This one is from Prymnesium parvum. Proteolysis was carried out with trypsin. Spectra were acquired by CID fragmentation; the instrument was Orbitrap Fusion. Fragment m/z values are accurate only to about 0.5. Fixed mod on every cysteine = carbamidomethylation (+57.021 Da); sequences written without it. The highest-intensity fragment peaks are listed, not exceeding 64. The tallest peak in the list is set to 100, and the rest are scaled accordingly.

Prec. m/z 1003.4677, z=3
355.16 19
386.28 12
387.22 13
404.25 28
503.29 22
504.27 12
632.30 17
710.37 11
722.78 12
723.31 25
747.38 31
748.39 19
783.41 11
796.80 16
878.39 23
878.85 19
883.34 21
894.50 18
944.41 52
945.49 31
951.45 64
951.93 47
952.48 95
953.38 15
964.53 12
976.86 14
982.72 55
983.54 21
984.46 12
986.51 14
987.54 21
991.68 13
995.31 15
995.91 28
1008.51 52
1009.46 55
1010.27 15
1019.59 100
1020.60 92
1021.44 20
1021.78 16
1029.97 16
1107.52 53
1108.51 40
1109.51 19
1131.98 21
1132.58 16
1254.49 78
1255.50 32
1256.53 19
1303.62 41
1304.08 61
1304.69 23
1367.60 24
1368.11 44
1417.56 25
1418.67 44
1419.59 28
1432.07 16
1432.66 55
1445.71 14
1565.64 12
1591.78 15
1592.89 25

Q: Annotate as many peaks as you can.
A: 404.25 (y3+ +QEK) | 503.29 (y4+ +V) | 632.30 (y5+ +E) | 747.38 (y6+ +D) | 894.50 (y7+ +M[Oxidation]) | 951.45 (y8+ +G) | 1008.51 (y9+ +G) | 1107.52 (y10+ +V) | 1254.49 (y11+ +M[Oxidation]) | 1417.56 (y12+ +Y) | 995.91 (y17++) | 1019.59 (b10+) | 723.31 (b14++) | 1591.78 (b15+ +F) | 796.80 (b15++) | 951.93 (b17++ +YM[Oxidation]) | 1029.97 (b19++ +VG) | 1131.98 (b21++ +GM[Oxidation]) | 1367.60 (b25++) | 386.28 (y3-H2O+) | 387.22 (y3-NH3+) | 986.51 (y17-H2O++) | 748.39 (y6+ isotope) | 1108.51 (y10+ isotope) | 1255.50 (y11+ isotope)

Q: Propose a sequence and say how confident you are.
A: ELLAGVHDALPEQAFYM[Oxidation]VGGM[Oxidation]DEVQEK, 0.99